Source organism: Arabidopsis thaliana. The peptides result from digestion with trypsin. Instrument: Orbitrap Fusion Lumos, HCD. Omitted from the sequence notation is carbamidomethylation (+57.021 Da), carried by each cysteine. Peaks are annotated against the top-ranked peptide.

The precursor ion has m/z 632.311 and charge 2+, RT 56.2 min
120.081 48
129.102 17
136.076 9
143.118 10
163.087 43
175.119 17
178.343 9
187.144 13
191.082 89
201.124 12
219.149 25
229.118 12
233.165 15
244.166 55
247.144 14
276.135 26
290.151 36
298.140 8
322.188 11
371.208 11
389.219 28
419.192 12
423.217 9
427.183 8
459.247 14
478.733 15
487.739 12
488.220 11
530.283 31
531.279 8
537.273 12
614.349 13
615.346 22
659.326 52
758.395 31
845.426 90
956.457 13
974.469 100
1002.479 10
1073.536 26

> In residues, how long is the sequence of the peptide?
It contains 10 residues.

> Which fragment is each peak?
  120.081 Imm-F
  163.087 a1
  175.119 y1
  191.082 b1
  201.124 internal VE-28
  229.118 internal VE
  290.151 b2
  322.188 y2
  419.192 b3
  423.217 y7^2
  459.247 y3
  478.733 y8-18^2
  487.739 y8^2
  530.283 y4
  537.273 y9^2
  659.326 y5
  758.395 y6
  845.426 y7
  956.457 y8-18
  974.469 y8
  1073.536 y9

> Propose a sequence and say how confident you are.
{"(+43.01)-FVESVEAHFR": "85%"}

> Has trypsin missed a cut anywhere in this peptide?
Missed sites: 0.

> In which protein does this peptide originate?
Large ribosomal subunit protein uL1c (RPL1, Q9LY66), residues 146 to 155; it is shared, with other genes numbering 3.

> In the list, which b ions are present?
b1, b2 and b3.